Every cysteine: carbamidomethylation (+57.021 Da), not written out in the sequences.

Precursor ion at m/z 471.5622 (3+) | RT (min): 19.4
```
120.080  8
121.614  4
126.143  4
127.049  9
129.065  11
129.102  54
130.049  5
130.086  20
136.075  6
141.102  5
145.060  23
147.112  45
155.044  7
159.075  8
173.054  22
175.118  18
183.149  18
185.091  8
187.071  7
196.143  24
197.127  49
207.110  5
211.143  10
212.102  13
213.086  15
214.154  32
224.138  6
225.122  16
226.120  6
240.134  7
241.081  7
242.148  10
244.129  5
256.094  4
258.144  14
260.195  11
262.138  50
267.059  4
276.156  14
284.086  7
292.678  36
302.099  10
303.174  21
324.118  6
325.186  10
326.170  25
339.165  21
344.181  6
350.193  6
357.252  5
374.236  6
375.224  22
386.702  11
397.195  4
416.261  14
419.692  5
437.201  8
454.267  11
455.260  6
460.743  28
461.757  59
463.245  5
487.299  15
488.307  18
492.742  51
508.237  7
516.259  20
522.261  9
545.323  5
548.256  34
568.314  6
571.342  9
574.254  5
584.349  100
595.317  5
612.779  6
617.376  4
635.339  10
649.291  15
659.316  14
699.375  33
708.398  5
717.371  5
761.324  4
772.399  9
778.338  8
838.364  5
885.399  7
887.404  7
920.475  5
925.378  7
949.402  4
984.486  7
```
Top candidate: KSFGNDEM[Oxidation]LVEK
Reliability: very high, 99%
Chemical formula: C60H97N15O22S
Calculated monoisotopic mass: 1411.6653 Da
Mass error: -0.4 ppm
Bonds covered: 6 of 11
From protein: Methylcrotonoyl-CoA carboxylase subunit alpha, mitochondrial (mccc-1, O45430)
Position in protein: 207-218
Taxon: Caenorhabditis elegans
Residues the ladder does not order: K1-D6
What each peak is: F immonium (120.08); y1-H2O (129.10); y1-NH3 (130.09); y1 (147.11); y2-H2O (258.14); y2 (276.16); y3 (375.22); y4 (488.31); b5-H2O (516.26); y5-CH4SO (571.34); y5 (635.34); b6 (649.29); b7-NH3 (761.32); b7 (778.34); b8 (925.38)

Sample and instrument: The sample derives from Caenorhabditis elegans. Recorded for this sample: material: embryos; treatment: heat stress (26 °C); extract: GFP-Trap immunoprecipitation. The enzyme used for digestion was trypsin. Acquisition details: instrument Orbitrap Exploris 480, fragmentation HCD.